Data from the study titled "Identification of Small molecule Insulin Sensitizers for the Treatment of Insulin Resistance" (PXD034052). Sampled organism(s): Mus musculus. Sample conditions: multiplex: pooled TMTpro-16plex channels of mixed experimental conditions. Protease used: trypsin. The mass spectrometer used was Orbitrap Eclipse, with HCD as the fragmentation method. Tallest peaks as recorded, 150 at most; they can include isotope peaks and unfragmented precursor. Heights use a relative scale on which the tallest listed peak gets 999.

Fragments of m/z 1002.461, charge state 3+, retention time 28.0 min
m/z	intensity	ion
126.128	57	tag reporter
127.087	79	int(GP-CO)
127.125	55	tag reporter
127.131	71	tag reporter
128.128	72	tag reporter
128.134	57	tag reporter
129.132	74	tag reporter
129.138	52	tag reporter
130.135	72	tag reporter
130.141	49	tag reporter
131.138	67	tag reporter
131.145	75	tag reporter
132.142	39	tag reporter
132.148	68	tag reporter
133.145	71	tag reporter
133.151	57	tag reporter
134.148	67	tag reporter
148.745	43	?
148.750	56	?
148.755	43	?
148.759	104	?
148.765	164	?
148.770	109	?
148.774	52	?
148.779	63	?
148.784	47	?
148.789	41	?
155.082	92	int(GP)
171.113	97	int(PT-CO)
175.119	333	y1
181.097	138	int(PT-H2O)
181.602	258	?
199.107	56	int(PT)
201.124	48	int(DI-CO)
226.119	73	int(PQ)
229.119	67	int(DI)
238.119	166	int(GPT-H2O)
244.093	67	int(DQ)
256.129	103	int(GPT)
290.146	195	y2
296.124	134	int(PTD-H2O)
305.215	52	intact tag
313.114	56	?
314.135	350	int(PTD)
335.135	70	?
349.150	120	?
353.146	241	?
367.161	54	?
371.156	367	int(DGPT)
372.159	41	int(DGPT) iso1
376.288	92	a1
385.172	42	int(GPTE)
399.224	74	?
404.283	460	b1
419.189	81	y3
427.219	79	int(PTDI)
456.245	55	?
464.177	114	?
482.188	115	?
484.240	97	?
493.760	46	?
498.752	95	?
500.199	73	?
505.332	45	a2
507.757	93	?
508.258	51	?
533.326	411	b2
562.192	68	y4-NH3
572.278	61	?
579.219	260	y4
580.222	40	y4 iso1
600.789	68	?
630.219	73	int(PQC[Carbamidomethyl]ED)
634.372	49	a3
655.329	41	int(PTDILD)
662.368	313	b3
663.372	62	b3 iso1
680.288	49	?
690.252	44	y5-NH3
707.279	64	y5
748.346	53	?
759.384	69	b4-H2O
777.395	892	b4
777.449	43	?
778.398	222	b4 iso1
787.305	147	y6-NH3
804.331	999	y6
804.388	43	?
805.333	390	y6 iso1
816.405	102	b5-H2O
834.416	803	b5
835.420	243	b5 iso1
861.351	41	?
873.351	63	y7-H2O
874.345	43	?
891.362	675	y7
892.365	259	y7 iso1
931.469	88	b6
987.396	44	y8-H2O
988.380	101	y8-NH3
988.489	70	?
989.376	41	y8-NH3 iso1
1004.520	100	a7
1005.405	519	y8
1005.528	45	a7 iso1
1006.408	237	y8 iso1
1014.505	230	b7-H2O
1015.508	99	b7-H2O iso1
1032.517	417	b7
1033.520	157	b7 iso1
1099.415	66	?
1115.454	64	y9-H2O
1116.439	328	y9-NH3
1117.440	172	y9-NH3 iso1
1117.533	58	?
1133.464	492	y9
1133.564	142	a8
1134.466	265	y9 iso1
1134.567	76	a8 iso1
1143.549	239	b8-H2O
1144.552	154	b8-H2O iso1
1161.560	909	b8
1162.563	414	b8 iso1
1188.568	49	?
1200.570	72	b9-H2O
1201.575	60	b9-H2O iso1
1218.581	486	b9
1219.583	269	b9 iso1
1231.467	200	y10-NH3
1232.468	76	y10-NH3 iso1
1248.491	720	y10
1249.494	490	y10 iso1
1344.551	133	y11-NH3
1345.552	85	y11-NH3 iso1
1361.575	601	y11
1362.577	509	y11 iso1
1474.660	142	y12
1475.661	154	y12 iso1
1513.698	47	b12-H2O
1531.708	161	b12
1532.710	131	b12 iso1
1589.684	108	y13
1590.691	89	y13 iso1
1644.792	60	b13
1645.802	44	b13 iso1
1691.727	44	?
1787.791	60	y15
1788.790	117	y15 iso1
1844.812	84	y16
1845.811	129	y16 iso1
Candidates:
  [TMTpro]-VEEDGPTEGPTDILDQNSPQC[Carbamidomethyl]EDR (prob. 99%)
Mods: a TMTpro tag on the N-terminus and carbamidomethylation on C21
Formula: C116[13C]7H194N32[15N]2O51S
Backbone bonds with an ion: 22 of 23
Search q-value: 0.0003
Species: Mus musculus
Measured neutral mass: 3004.361 Da
Order not shown by the fragments: P10-T11